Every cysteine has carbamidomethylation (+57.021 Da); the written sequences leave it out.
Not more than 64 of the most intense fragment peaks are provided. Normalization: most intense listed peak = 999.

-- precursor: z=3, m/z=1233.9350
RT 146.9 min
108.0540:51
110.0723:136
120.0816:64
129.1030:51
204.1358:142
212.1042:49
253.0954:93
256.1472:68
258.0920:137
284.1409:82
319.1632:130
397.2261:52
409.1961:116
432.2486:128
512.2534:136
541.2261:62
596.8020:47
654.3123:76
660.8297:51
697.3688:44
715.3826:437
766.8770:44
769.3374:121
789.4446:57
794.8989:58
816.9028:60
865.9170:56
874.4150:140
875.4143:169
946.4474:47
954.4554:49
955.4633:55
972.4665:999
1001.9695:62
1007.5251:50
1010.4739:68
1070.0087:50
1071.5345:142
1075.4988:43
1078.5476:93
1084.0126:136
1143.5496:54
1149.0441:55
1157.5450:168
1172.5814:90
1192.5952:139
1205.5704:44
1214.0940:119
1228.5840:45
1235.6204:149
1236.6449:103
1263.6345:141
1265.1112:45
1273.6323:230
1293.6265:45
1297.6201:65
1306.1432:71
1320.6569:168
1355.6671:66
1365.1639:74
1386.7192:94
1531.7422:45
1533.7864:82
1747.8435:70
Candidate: HDRPGLLSMANAGPNTN(deam)GSQFFITTVPCPWLDGK, 0.95
Monoisotopic mass: 3698.7610 Da | Mass error: +6.0 ppm | Intensity explained: 86% | Bonds covered: 24 of 33 | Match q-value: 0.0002 | Precursor neutral mass: 3698.783 Da
Identified fragments: 204.14 = y2, 319.16 = y3, 432.25 = y4, 715.38 = y6, 875.41 = y7, 972.47 = y8, 1071.53 = y9, 1172.58 = y10, 1273.63 = y11, 1386.72 = y12, 1533.79 = y13, 253.10 = b2, 409.20 = b3, 789.44 = b7, 1007.53 = b9, 1078.55 = b10, 1192.60 = b11, 596.80 = b11^2, 1263.63 = b12, 1320.66 = b13, 660.83 = b13^2, 1531.74 = b15, 816.90 = b16^2, 1747.84 = b17, 874.42 = b17^2, 946.45 = b19^2, 1010.47 = b20^2, 1084.01 = b21^2, 1157.55 = b22^2, 1214.09 = b23^2, 129.10 = y1-H2O, 697.37 = y6-H2O, 954.46 = y8-H2O, 1001.97 = b20-NH3^2, 1075.50 = b21-NH3^2, 1205.57 = b23-NH3^2, 1355.67 = b26-H2O^2, 212.10 = internal PN, 256.15 = internal PW-CO, 258.09 = internal PC, 284.14 = internal PW, 397.23 = internal PWL, 512.25 = internal PWLD, 541.23 = internal PCPW, 654.31 = internal PCPWL, 769.34 = internal PCPWLD, 110.07 = immonium H, 120.08 = immonium F, 955.46 = y8-H2O M+1

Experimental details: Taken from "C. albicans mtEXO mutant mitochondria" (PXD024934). Sample: Candida albicans. The sample: material: isolated mitochondria; extract: FASP trypsin digest. Peptides were generated by digestion with trypsin. The mass spectrometer used was LTQ Orbitrap Elite, with HCD as the fragmentation method.